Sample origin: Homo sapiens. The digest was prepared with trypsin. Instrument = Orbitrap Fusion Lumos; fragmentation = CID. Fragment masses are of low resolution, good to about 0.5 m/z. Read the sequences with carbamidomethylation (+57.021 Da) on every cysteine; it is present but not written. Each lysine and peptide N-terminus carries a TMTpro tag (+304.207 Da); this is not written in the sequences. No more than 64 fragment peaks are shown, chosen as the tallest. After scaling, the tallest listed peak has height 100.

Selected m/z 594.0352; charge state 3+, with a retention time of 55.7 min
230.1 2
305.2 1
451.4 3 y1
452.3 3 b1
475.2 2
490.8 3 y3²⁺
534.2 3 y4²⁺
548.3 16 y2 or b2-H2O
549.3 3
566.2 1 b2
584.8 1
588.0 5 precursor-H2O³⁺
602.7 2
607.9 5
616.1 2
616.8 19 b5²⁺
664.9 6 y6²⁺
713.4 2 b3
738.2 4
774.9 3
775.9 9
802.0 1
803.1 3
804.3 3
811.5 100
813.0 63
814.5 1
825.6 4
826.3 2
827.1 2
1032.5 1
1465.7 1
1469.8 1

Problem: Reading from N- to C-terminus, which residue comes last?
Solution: K, that is, lysine.

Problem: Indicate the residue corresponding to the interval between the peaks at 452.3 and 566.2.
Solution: Observed difference: 113.9. Matching residue: asparagine (N). Residue mass: 114.0.

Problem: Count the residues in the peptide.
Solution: A total of 7 residues.

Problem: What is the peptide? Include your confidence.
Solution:
1) FNFSKPK (99%)